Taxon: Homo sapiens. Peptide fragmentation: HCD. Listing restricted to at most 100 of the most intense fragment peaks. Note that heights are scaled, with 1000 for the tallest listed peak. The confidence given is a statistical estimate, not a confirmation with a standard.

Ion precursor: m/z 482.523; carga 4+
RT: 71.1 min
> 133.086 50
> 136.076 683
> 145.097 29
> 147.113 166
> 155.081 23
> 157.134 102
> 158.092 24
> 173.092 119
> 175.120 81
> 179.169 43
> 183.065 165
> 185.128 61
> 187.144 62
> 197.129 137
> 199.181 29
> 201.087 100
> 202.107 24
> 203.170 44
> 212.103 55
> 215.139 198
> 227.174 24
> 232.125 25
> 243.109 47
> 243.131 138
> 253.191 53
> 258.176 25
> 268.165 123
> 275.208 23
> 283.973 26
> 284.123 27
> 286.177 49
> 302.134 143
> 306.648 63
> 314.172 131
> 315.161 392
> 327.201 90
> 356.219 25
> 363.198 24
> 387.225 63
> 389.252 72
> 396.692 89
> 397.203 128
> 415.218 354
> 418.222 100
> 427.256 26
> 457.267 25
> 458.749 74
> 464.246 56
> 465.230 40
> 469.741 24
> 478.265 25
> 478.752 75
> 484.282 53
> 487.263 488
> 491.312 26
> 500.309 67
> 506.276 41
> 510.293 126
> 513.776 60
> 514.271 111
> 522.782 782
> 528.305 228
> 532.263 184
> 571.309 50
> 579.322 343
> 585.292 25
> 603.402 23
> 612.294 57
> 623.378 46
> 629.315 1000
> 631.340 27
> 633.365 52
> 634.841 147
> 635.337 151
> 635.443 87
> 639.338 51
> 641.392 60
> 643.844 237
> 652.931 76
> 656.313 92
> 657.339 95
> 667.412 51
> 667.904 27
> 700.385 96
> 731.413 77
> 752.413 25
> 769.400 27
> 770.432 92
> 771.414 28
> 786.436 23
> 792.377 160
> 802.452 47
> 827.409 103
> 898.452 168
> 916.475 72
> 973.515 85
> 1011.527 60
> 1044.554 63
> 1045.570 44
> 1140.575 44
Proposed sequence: LTAEILELAGNAARDNKK
Match probability: 99%
Mods: none; Chemical formula: C82H143N25O28; Calculated monoisotopic mass: 1926.0534 Da; Explained intensity: 53%
Assignments: internal TA-CO 145.10, y1 147.11, internal TA-H2O 155.08, internal LA-CO 157.13, internal TA 173.09, internal LA 185.13, a2 187.14, b2-H2O 197.13, internal IL-CO 199.18, internal AE 201.09, b2 215.14, internal IL 227.17, internal AGN 243.11, b3-H2O 268.17, y2 275.21, internal TAE-H2O 284.12, b3 286.18, internal TAE 302.13, internal AEI 314.17, internal EIL 356.22, a4 387.23, y3 389.25, b4-H2O 397.20, b4 415.22, internal AEIL 427.26, y8++ 458.75, prec-NH3++++ 478.27, y9-NH3++ 478.75, y9++ 487.26, a5 500.31, b5-H2O 510.29, y10-H2O++ 513.78, y10-NH3++ 514.27, y10++ 522.78, b5 528.31, y11++ 579.32, b6-H2O 623.38, y12-H2O++ 634.84, y12-NH3++ 635.34, b6 641.39, y12++ 643.84, y13++ 700.39, y6 731.41, b7-H2O 752.41, b7 770.43, y7 802.45, y9 973.52, y10 1044.55